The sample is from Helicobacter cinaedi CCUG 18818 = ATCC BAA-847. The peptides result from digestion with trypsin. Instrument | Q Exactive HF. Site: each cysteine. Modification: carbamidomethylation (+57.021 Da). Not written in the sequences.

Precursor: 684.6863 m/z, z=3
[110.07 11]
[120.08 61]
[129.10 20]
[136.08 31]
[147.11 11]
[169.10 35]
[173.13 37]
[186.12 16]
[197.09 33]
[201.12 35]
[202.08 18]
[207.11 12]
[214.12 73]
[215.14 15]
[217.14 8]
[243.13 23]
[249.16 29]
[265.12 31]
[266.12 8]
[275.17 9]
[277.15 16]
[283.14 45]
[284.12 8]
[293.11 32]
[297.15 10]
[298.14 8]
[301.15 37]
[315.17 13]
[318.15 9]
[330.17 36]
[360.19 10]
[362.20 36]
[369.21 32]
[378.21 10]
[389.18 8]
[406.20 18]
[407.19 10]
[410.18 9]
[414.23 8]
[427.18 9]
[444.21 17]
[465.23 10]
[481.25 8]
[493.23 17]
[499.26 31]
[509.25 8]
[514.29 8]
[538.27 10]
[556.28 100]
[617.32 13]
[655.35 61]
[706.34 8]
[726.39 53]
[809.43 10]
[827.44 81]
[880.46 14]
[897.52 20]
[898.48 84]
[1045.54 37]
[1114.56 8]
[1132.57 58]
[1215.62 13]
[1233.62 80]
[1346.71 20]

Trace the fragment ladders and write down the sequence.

With a charge of 3+, the precursor at m/z 684.6863 amounts to 2051.037 Da as a neutral molecule.

y series, reading in from the C-terminus, initial value water plus a proton (19.018):
y1 147.11: +128.09 = K
y? 275.17: +128.06 = a gap that could be Q, or A + G
y? 362.20: +87.03 = S
y? 499.26: +137.06 = H
y? 556.28: +57.02 = G
y? 655.35: +99.07 = V
y? 726.39: +71.04 = A
y? 827.44: +101.05 = T
y? 898.48: +71.04 = A
y? 1045.54: +147.06 = F
y? 1132.57: +87.03 = S
y? 1233.62: +101.05 = T
y? 1346.71: +113.09 = L/I
MH+ minus the last y ion: 705.33 = residues left unassigned

b-ion series, N-terminus onward, starting at 1.007 (a proton):
b2 214.12: +213.11 = a gap that could be G + R, or N + V
b3 301.15: +87.03 = S
b? 706.34: +405.19 = residues left unassigned

What the steps support is [gap 213.11]S[gap 405.19]LTSFATAVGHS[gap 128.06]K; they leave the rest open. Mass does not tell L from I, so L stands for either.

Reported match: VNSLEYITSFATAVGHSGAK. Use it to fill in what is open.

The gap of 213.11 is VN, calculated 213.111.
The gap of 405.19 is LEY, calculated 405.190.
The gap of 128.06 is GA, calculated 128.059.
Total: 2051.032 Da calculated, 2051.037 Da from the precursor.

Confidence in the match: 0.99
Peak annotations: 147.11 -> y1, 275.17 -> y3, 362.20 -> y4, 499.26 -> y5, 556.28 -> y6, 655.35 -> y7, 726.39 -> y8, 827.44 -> y9, 898.48 -> y10, 1045.54 -> y11, 1132.57 -> y12, 1233.62 -> y13, 617.32 -> y13^2, 1346.71 -> y14, 214.12 -> b2, 301.15 -> b3, 706.34 -> b6, 129.10 -> y1-18, 201.12 -> y2-17, 481.25 -> y5-18, 538.27 -> y6-18, 809.43 -> y9-18, 880.46 -> y10-18, 1114.56 -> y12-18, 1215.62 -> y13-18, 197.09 -> b2-17, 283.14 -> b3-18, 284.12 -> b3-17, 186.12 -> a2, 202.08 -> NS internal, 215.14 -> IT internal, 243.13 -> LE internal, 249.16 -> YI-28 internal, 265.12 -> EY-28 internal, 277.15 -> YI internal, 293.11 -> EY internal, 315.17 -> NSL internal, 330.17 -> SLE internal, 406.20 -> LEY internal, 407.19 -> TSFA internal, 444.21 -> NSLE internal, 465.23 -> YITS internal, 493.23 -> SLEY internal, 110.07 -> imm(H), 120.08 -> imm(F), 136.08 -> imm(Y)